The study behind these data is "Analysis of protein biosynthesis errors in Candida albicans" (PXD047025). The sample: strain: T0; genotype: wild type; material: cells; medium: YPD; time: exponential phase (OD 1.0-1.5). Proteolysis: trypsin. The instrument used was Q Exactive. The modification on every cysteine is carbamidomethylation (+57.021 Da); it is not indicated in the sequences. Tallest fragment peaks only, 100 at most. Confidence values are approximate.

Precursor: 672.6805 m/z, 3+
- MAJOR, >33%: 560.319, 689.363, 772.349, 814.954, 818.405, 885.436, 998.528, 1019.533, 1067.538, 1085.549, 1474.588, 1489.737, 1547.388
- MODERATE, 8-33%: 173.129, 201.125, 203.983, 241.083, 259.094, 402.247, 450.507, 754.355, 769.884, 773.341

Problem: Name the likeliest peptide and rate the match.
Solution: (ac)-SEELDRILSIEESAINR (confidence 99%)

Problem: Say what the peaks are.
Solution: 173.129 is internal LS-CO, 201.125 is internal LS, 241.083 is b_2-H2O, 259.094 is b_2, 402.247 is y_3, 560.319 is y_5, 689.363 is y_6, 772.349 is b_6, 814.954 is y_14(2+), 818.405 is y_7, 885.436 is b_7, 998.528 is b_8, 1067.538 is b_9-H2O, 1085.549 is b_9

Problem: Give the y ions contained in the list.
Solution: y3, y5, y6, y7 and y14.

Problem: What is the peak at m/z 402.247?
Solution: m/z 402.247: y_3, the last 3 residues (INR), charge 1+.

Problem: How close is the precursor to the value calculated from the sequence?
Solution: Theory gives m/z 672.6796; the error is then +1.3 ppm.

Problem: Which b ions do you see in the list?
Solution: b2, b6, b7, b8 and b9.